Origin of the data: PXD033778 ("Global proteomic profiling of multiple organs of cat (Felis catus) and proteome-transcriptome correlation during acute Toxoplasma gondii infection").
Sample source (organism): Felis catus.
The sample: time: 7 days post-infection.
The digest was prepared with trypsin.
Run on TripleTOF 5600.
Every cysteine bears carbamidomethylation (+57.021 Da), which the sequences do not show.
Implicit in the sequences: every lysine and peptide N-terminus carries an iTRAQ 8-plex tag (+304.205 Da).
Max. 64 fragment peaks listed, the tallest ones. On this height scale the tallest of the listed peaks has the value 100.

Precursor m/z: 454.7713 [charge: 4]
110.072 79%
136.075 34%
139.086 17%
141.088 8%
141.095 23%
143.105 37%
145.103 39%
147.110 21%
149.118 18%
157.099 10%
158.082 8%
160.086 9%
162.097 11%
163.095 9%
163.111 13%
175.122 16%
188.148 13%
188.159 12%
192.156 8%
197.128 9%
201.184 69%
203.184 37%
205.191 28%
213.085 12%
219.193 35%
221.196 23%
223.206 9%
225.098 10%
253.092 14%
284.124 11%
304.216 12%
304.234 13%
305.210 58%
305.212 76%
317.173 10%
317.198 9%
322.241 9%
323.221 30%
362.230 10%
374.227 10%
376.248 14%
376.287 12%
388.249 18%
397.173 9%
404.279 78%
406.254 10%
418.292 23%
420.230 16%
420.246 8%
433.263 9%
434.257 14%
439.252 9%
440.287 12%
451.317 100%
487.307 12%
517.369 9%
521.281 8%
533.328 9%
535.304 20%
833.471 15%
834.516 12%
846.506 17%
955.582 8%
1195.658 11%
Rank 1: VLTLDHPDAVK
Certainty: 90%
Monoisotopic mass: 1815.0716 Da
Backbone bonds with an ion: 4 of 10
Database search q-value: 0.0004
Order taken from the database: T3-D8, A9-V10
Fragment ions: 110.072 immonium H, 284.124 PDA internal, 305.212 tag ion, 376.287 a1, 404.279 b1, 451.317 y1, 517.369 b2, 1195.658 b8